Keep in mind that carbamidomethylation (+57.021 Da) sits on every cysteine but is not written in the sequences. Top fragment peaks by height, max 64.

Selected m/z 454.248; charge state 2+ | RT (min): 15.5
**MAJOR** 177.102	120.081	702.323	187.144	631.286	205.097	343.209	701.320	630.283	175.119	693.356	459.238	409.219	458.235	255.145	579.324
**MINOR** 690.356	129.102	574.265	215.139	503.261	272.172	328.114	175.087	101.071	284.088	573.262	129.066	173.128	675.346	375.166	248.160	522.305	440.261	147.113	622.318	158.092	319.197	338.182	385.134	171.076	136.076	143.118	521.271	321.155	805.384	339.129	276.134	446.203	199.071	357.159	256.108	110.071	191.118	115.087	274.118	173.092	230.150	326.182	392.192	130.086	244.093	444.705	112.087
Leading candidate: TLATW[Oxidation]ATK
Estimated confidence: 75%
Competing matches: another sequence or form, 25%
Matched peaks: a2+ = 187.144 | y6+ = 693.356 | y1-H2O+ = 129.102 | b2+ = 215.139 | y4-H2O+ = 503.261 | y6-H2O+ = 675.346 | y2+ = 248.160 | y1+ = 147.113 | y5+ = 622.318 | y3+ = 319.197 | y4+ = 521.271 | y2-H2O+ = 230.150 | y1-NH3+ = 130.086

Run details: Sample origin: Homo sapiens. Conditions of this sample: material: right atrium biopsy; clinical group: mitral valve regurgitation; fraction: 7. Peptides were generated by digestion with trypsin. Note that the data were acquired on Q Exactive with HCD fragmentation.